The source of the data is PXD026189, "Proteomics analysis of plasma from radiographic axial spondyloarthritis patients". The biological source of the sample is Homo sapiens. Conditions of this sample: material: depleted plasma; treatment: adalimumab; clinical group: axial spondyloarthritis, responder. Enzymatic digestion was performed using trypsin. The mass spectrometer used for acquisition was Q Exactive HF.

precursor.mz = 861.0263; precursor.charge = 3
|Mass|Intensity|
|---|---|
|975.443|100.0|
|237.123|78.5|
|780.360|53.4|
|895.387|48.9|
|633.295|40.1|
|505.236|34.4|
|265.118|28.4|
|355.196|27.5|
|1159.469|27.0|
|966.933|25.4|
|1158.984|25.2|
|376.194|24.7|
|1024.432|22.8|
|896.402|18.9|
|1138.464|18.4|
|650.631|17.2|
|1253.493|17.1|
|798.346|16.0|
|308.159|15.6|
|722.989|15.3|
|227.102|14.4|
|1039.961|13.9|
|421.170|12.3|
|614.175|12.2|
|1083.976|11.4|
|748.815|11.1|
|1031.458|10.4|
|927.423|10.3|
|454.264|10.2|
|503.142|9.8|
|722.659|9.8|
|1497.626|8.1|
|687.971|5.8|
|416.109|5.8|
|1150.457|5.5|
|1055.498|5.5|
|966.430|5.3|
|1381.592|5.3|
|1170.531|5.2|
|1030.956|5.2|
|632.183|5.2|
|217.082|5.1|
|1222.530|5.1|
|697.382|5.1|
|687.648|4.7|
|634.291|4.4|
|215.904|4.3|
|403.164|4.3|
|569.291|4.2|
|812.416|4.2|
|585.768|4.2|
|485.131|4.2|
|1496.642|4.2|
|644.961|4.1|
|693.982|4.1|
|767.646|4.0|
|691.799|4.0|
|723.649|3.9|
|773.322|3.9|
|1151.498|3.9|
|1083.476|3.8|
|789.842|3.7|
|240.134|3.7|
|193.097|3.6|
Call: TYC(+47.98)SEPEKVDKDNEDFQESNR
How sure: fairly high, 90%
Alternatives: none
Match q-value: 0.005
Protein: Ceruloplasmin (CP, P00450)
Residues: 238-258
Organism: Homo sapiens
Residues whose order the peaks leave open: T1-Y2, P6-K8, S19-R21
Peak identities: 376.194 [y3], 505.236 [y4], 633.295 [y5], 780.360 [y6], 895.387 [y7], 1024.432 [y8], 1138.464 [y9], 1253.493 [y10], 1381.592 [y11], 1496.642 [y12], 748.815 [y12++], 798.346 [y13++], 975.443 [y16++], 1039.961 [y17++], 1083.476 [y18++], 722.659 [y18+++], 1158.984 [y19++], 265.118 [b2], 416.109 [b3], 503.142 [b4], 632.183 [b5], 789.842 [y13-NH3++], 966.430 [y16-H2O++], 966.933 [y16-NH3++], 1030.956 [y17-H2O++], 1031.458 [y17-NH3++], 1150.457 [y19-NH3++], 485.131 [b4-H2O], 614.175 [b5-H2O], 237.123 [a2], 217.082 [int. SE], 227.102 [int. EP], 355.196 [int. PEK], 454.264 [int. PEKV], 569.291 [int. PEKVD], 697.382 [int. PEKVDK], 722.989 [y18+++ isotope]